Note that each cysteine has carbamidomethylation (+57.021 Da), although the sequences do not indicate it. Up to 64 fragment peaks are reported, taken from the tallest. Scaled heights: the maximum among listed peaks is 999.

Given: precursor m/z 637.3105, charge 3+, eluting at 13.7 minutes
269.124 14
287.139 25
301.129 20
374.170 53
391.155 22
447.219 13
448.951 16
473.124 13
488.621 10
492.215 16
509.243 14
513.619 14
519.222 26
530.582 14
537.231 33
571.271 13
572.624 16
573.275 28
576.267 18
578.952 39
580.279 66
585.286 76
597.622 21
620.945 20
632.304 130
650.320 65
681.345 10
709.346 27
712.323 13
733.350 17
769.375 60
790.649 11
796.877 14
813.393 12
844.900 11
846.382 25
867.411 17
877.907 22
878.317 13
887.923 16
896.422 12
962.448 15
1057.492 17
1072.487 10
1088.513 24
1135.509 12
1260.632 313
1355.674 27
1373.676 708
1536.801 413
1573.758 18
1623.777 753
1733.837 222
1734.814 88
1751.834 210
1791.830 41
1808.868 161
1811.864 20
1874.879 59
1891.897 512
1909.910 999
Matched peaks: 709.346 -> y7, 1088.513 -> y10 +QNH, 580.279 -> y11^2 +A, 1373.676 -> y13 +IT, 1623.777 -> y15 +SY, 1751.834 -> y16 +Q, 1808.868 -> y17 +G, 287.139 -> b3 +TGQ, 374.170 -> b4 +S, 537.231 -> b5 +Y, 650.320 -> b6 +I, 571.271 -> y11-H2O^2, 1355.674 -> y13-H2O, 1733.837 -> y16-H2O, 1734.814 -> y16-NH3, 867.411 -> y16-H2O^2, 1791.830 -> y17-NH3, 896.422 -> y17-NH3^2, 269.124 -> b3-H2O, 519.222 -> b5-H2O, 632.304 -> b6-H2O, 733.350 -> b7-H2O, 1573.758 -> b15-H2O, 844.900 -> b16-H2O^2, 1909.910 -> p
Interpretation: TGQSYITAQNHGYAVDGK
Assignment confidence: 99%
Modifications: none
Elemental formula: C82H124N24O29
Calculated monoisotopic mass: 1908.8966 Da
Error: +6.8 ppm
Share of listed intensity explained: 66%
Cleavages seen: 9 of 17
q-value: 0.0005

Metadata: The biological source of the sample is Phytophthora nicotianae. Flagella and cell bodies separated, membrane proteins enriched (Mem-PER kit), SDS-PAGE gel bands trypsin-digested, C18 desalted; nanoElute C18 Aurora column, timsTOF Pro, positive DDA-PASEF, PEAKS label-free quantification. Cleavage enzyme: trypsin. The measurements were made on timsTOF Pro.